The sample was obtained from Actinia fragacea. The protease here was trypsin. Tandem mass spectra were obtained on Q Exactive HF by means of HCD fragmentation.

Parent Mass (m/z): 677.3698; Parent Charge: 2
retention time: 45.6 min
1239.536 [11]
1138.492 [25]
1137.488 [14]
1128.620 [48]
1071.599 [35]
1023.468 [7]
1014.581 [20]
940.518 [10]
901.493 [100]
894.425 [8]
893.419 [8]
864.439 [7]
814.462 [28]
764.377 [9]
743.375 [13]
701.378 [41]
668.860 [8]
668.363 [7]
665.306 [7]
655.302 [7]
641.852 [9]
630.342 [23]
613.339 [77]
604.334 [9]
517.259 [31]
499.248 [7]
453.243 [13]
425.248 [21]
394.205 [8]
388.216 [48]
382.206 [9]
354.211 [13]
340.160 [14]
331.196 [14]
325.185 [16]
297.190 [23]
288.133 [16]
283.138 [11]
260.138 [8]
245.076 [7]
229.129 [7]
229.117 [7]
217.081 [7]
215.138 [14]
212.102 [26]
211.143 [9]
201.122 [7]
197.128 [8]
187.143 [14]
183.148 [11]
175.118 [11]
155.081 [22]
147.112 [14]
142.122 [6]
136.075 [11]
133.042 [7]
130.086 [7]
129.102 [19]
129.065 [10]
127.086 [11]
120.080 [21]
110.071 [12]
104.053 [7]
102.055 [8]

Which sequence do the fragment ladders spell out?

The uncharged mass of the precursor at m/z 677.3698 (2+) is 1352.725 Da.

Stepping through the y ions from the C-terminus, beginning from water plus a proton (19.018):
y1 147.112: +128.094 = K
y3 331.196: +184.084 = a gap, perhaps P + S
y4 388.216: +57.020 = G
y5 517.259: +129.043 = E
y6 630.342: +113.083 = L/I
y7 701.378: +71.036 = A
y8 814.462: +113.084 = L/I
y9 901.493: +87.031 = S
y10 1014.581: +113.088 = L/I
y11 1071.599: +57.018 = G
y12 1128.620: +57.021 = G
From the last y ion to the whole peptide (MH+): 225.11 = a gap, perhaps P + Q

In the b series, reading runs from the N-terminus and begins at a proton (1.007):
b ion 129.065: +128.058 = a gap, perhaps Q, or A + G
b ion 283.138: +154.073 = a gap, perhaps G + P
b ion 340.160: +57.022 = G
b ion 453.243: +113.083 = L/I

Between the cleavages of b 129.065 and y 1128.620, by the precursor mass: 97.05 = P

The steps fix <128.058>PGGLSLALEG<184.084>K, where a mass stands for residues that they leave open. L is written for L/I.

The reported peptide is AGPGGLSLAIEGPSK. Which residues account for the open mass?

- AG: calculated 128.059, observed 128.058
- PS: calculated 184.085, observed 184.084
The whole peptide comes to 1352.730 Da, against 1352.725 measured.

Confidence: very high
Fragment assignments: Imm-E = 102.055, internal GP-CO = 127.086, b2 = 129.065, y1-H2O = 129.102, y1-NH3 = 130.086, y1 = 147.112, internal GP = 155.081, internal LS = 201.122, internal GPG = 212.102, b4 = 283.138, internal PGGL = 325.185, y3 = 331.196, b5 = 340.160, y4 = 388.216, a6 = 425.248, b6 = 453.243, y5-H2O = 499.248, y5 = 517.259, y13-H2O(2+) = 604.334, y13(2+) = 613.339, y6 = 630.342, y14(2+) = 641.852, parent-H2O(2+) = 668.363, parent-NH3(2+) = 668.860, y7 = 701.378, y8 = 814.462, y9 = 901.493, y10 = 1014.581, y11 = 1071.599, y12 = 1128.620